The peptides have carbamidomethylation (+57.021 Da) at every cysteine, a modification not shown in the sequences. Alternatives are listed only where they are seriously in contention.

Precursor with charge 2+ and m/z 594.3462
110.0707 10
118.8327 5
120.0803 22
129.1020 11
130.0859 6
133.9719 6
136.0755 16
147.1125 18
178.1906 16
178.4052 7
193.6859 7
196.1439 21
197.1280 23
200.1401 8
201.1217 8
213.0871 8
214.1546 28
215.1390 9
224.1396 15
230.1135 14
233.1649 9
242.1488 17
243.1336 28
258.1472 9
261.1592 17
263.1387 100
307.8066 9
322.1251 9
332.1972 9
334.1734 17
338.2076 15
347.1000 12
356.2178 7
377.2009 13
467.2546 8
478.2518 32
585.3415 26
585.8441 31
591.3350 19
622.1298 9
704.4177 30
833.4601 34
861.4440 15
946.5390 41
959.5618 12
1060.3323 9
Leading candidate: QLLEIITTEK [almost certain, 99%]
Calculated monoisotopic mass: 1186.6809 Da; Precursor mass error: -2.6 ppm; Share of listed intensity explained: 53%; Bond coverage: 7 of 9; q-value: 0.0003; Protein match: Trifunctional enzyme subunit alpha, mitochondrial (HADHA, P40939); Position in protein: 507-516; Taxon: Homo sapiens; Order not fixed by the main ion series: Q1-L2, T8-E9
Fragment assignments:
129.1020,y1-H2O
130.0859,y1-NH3
147.1125,y1
197.1280,internal IT-H2O
214.1546,a2
215.1390,internal IT
224.1396,b2-H2O
242.1488,b2
243.1336,internal LE
258.1472,y2-H2O
338.2076,b3-NH3
356.2178,internal LLE
377.2009,y3
467.2546,b4-NH3
478.2518,y4
585.3415,parent-H2O^2
585.8441,parent-H2O^2 13C
591.3350,y5
704.4177,y6
833.4601,y7
946.5390,y8

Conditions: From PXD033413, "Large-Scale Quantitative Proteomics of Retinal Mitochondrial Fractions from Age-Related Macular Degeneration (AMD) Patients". Organism: Homo sapiens. The sample: material: retinal pigment epithelium, organelle-enriched fraction; clinical group: no AMD (Minnesota Grading System stage 1). The enzyme used for digestion was trypsin. Acquisition was done on Orbitrap Fusion Lumos.